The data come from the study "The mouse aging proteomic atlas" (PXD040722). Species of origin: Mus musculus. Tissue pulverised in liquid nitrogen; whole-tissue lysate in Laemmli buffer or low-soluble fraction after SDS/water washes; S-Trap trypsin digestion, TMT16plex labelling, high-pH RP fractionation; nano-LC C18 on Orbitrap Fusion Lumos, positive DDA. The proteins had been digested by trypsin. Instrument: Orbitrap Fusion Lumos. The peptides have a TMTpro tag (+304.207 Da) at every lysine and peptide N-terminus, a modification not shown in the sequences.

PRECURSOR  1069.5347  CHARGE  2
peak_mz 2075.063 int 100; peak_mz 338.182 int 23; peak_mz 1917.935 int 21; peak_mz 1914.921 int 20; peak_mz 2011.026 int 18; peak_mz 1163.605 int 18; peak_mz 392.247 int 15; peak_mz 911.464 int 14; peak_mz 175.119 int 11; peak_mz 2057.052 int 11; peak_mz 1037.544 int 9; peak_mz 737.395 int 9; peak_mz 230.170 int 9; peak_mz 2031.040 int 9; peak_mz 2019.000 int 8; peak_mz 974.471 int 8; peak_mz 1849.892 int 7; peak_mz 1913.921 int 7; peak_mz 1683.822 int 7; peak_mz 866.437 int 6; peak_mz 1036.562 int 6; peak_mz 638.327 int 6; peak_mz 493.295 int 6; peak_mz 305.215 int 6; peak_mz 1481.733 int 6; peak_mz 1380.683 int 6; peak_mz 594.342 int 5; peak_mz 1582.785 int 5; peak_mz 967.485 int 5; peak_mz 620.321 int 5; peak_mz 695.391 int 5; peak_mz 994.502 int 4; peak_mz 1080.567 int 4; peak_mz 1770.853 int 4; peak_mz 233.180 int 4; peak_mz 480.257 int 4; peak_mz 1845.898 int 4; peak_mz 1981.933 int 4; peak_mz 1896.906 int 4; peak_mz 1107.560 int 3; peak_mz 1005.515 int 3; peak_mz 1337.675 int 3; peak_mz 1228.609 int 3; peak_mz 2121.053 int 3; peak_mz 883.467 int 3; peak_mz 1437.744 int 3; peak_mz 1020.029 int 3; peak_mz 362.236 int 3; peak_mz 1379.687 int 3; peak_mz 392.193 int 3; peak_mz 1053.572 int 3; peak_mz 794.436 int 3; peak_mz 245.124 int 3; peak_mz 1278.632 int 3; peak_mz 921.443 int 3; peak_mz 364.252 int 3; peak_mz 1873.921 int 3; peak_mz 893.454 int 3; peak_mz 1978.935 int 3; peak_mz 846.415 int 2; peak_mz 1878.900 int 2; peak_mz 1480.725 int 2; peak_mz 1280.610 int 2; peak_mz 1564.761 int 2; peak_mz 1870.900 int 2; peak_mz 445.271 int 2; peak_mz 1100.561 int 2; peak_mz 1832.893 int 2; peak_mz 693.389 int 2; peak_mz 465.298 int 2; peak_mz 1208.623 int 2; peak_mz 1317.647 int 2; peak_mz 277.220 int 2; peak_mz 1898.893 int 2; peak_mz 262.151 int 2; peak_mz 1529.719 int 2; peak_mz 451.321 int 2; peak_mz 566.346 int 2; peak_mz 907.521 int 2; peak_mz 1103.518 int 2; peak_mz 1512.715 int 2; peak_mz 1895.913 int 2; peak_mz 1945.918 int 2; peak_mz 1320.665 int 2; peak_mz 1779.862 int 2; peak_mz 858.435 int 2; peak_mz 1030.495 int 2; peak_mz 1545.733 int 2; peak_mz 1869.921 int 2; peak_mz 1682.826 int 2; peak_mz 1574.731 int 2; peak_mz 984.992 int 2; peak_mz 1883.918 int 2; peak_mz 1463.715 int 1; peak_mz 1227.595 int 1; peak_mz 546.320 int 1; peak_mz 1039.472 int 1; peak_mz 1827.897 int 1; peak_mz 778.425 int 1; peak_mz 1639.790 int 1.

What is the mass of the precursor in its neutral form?
It is 2137.055 Da, since (m/z − 1.00728) × 2 gives that value.

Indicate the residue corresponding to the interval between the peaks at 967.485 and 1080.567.
The spacing comes out at 113.082. That corresponds to leucine or isoleucine (L/I), residue mass 113.084.

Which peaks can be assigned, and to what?
175.119 is y1; 262.151 is y2; 480.257 is y4; 638.327 is y6; 737.395 is y7; 866.437 is y8; 967.485 is y9; 1080.567 is y10; 1227.595 is y11; 392.247 is b1; 493.295 is b2; 594.342 is b3; 695.391 is b4; 911.464 is b6; 245.124 is y2-17; 392.193 is y3-17; 620.321 is y6-18; 1163.605 is y11-64; 1278.632 is y12-64; 1379.687 is y13-64; 1480.725 is y14-64; 1682.826 is y16-64; 778.425 is b5-18; 893.454 is b6-18; 994.502 is b7-64; 1337.675 is b10-64; 364.252 is a1; 465.298 is a2; 566.346 is a3; 883.467 is a6; 305.215 is tag ion

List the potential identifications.
1) STTTTDM[+15.9949]ITEVGTAFSR - 0.99

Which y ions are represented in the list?
y1, y2, y4, y6, y7, y8, y9, y10 and y11.